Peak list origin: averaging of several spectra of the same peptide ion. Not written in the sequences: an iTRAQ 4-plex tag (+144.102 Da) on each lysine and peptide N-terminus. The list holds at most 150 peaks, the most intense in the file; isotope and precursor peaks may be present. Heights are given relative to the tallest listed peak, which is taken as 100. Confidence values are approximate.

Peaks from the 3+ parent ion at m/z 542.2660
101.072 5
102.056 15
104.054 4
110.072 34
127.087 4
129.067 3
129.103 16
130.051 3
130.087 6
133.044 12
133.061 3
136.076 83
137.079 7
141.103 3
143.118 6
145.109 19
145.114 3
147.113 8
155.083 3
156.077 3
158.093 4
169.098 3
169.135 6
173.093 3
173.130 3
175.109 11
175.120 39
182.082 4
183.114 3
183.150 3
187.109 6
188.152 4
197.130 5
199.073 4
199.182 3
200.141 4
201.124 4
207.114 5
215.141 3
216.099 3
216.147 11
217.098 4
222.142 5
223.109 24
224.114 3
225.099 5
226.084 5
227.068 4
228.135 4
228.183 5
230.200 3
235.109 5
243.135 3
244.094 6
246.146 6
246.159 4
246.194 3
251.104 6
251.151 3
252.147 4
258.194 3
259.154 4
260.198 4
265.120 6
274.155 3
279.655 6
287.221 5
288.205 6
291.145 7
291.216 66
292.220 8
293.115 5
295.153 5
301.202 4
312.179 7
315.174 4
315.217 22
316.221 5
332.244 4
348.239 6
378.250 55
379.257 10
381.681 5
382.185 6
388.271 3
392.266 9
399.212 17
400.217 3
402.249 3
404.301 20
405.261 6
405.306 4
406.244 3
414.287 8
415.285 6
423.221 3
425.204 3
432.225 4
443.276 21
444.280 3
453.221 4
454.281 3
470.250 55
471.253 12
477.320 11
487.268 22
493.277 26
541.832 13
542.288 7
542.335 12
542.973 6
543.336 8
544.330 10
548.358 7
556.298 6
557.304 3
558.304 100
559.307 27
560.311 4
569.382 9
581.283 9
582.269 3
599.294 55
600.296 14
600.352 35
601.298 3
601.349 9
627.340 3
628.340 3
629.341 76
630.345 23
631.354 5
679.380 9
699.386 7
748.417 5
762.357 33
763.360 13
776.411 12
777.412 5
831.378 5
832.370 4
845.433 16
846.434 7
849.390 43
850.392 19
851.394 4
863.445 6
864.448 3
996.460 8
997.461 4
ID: AVQDAFSYEASHR
Probability: 99%
Mods: only the fixed ones; Chemical formula: C68[13C]3H105N20[15N]O23; Calculated monoisotopic mass: 1623.7763 Da; Share of listed intensity explained: 61%; Cleavages seen: 12 of 12; Order not fixed by the main ion series: none
Peak annotations:
- immonium Q, 101.07
- immonium E, 102.06
- immonium H, 110.07
- immonium Y, 136.08
- immonium Y iso1, 137.08
- tag ion, 145.11
- y1-NH3, 158.09
- y1, 175.12
- a1, 188.15
- internal VQ-CO, 200.14
- internal FS-CO, 207.11
- internal QD-CO, 216.10
- b1, 216.15
- internal FS-H2O, 217.10
- internal SY-CO, 223.11
- internal SY-CO iso1, 224.11
- internal SH, 225.10
- internal VQ, 228.14
- internal FS, 235.11
- internal QD, 244.09
- internal SY, 251.10
- internal YE-CO, 265.12
- a2, 287.22
- y5-H2O 2+, 291.15
- internal YE, 293.12
- y2-NH3, 295.15
- y2, 312.18
- b2, 315.22
- b2 iso1, 316.22
- y6 2+, 381.68
- y3-NH3, 382.19
- y3, 399.21
- y3 iso1, 400.22
- b3, 443.28
- b3 iso1, 444.28
- y4-NH3, 453.22
- y4, 470.25
- y4 iso1, 471.25
- b4, 558.30
- b4 iso1, 559.31
- b4 iso2, 560.31
- y5-H2O, 581.28
- y5-NH3, 582.27
- y5, 599.29
- y5 iso1, 600.30
- y5 iso2, 601.30
- a5, 601.35
- b5, 629.34
- b5 iso1, 630.35
- b5 iso2, 631.35
- a6, 748.42
- y6, 762.36
- y6 iso1, 763.36
- b6, 776.41
- b6 iso1, 777.41
- y7-H2O, 831.38
- y7-NH3, 832.37
- b7-H2O, 845.43
- b7-H2O iso1, 846.43
- y7, 849.39
- y7 iso1, 850.39
- y7 iso2, 851.39
- b7, 863.45
- b7 iso1, 864.45
- y8, 996.46
- y8 iso1, 997.46

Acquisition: Origin (species): Plasmodium falciparum. Fragmentation was done with HCD.